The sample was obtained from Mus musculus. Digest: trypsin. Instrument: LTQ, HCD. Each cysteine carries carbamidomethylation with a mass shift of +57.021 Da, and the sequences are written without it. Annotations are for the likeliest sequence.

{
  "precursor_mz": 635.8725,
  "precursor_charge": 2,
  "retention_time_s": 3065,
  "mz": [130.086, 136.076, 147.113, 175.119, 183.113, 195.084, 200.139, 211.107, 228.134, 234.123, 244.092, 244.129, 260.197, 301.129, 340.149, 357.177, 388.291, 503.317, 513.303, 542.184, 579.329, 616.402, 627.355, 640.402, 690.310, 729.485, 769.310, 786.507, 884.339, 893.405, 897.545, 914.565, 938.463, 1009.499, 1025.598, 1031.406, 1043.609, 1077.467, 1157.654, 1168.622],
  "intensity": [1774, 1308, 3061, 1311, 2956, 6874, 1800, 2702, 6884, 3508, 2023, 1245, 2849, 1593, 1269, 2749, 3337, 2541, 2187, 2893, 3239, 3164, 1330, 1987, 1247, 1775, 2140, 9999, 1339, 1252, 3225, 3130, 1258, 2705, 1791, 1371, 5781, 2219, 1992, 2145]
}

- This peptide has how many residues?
  It contains 11 residues.

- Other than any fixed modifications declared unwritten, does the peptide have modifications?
  Nope.

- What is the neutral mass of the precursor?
  Neutral mass = 2 × (m/z − 1.00728) = 1269.730 Da.

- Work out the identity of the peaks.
  130.09 (y1-NH3+) | 147.11 (y1+) | 200.14 (a2+) | 211.11 (b2-NH3+) | 228.13 (b2+) | 244.09 (NE internal) | 244.13 (DK internal) | 260.20 (y2+) | 340.15 (b3-NH3+) | 357.18 (b3+) | 388.29 (y3+) | 503.32 (y4+) | 513.30 (y9-H2O++) | 579.33 (y10++) | 616.40 (y5+) | 627.36 (p-NH3++) | 729.49 (y6+) | 786.51 (y7+) | 897.55 (y8-NH3+) | 914.57 (y8+) | 1025.60 (y9-H2O+) | 1043.61 (y9+) | 1157.65 (y10+)

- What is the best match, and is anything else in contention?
  LNEQGLLDKLK (confidence 0.99)